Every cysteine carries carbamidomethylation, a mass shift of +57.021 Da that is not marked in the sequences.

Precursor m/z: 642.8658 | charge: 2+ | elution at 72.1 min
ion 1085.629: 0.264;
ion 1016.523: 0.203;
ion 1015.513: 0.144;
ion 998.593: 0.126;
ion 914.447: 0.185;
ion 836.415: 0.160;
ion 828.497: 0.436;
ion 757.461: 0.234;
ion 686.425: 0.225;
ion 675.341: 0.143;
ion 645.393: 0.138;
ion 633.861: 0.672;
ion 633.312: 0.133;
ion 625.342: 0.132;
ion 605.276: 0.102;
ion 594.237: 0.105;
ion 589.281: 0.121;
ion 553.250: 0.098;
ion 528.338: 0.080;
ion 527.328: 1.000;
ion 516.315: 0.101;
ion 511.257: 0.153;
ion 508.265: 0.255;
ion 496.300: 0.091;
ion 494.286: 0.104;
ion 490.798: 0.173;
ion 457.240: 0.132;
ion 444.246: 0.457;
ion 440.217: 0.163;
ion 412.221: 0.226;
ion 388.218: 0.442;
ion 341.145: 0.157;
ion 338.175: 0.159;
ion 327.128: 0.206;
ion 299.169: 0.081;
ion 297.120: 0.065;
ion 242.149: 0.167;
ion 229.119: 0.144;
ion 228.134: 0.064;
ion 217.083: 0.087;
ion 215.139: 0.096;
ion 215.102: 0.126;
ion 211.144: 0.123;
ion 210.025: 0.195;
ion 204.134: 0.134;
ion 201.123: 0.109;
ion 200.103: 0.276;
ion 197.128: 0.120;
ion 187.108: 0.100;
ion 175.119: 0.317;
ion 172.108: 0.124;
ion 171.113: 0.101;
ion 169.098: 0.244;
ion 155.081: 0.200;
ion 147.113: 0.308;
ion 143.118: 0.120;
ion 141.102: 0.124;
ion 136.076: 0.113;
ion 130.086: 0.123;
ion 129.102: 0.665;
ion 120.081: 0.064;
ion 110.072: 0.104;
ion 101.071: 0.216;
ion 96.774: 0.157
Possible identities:
1) QASGIAAGLKPSGK: almost certain
Mods: none; Calculated monoisotopic mass: 1283.7197 Da; Precursor mass error: -2.1 ppm; Backbone bonds with an ion: 9 of 13; Order taken from the database: Q1-A2, G4-I5, G8-L9, P11-S12
Ion assignments: parent-H2O(2+) 633.861 | y1-H2O 129.102 | y4 388.218 | y9 828.497 | y1 147.113 | b2 200.103 | y12 1085.629 | y8 757.461 | y7 686.425 | a1 101.071 | b4-NH3 327.128 | y11-H2O(2+) 490.798 | internal GIA 242.149 | b5-NH3 440.217 | b6-NH3 511.257 | y2 204.134 | b5 457.240 | y11 998.593 | a2 172.108 | y1-NH3 130.086 | y5 516.315 | y2-NH3 187.108

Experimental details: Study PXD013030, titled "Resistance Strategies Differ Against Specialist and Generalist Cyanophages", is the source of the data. Experimental condition: organism: Synechococcus; treatment: cyanophage infection. The digest was prepared with trypsin. The instrument in this experiment was Q Exactive; ions were fragmented by HCD.